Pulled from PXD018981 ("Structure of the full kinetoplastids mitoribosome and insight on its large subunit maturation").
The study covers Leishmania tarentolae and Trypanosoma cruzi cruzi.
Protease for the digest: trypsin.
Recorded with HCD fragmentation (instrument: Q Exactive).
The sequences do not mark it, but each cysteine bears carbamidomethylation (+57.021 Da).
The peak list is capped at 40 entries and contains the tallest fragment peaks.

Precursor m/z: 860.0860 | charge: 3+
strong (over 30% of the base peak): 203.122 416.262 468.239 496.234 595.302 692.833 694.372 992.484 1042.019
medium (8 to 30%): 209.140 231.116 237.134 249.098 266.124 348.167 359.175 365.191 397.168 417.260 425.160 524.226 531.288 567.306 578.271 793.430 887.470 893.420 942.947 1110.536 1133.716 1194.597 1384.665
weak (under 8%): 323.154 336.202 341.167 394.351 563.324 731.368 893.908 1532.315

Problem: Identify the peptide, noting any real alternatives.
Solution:
  VMQHVVVTNADGSHTDRAEDLQR (confidence 99%)

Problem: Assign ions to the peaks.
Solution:
b5: 595.302
y3: 416.262
b4: 496.234
y18^2+: 992.484
a4: 468.239
b6: 694.372
y12^2+: 692.833
a2: 203.122
y19^2+: 1042.019
internal-HV: 237.134
y17^2+: 942.947
b3: 359.175
a5: 567.306
internal-QH: 266.124
internal-HV-CO: 209.140
b2: 231.116
internal-MQH: 397.168
internal-QHV: 365.191
y4: 531.288
y20^2+: 1110.536
b11: 1194.597
y12: 1384.665
y7: 887.470
b5-NH3: 578.271
y6: 731.368
internal-HVV: 336.202
b3-H2O: 341.167

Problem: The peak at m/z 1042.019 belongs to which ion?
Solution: mz=1042.019; ion=y19^2+; description=the last 19 residues (VVVTNADGSHTDRAEDLQR), charge 2+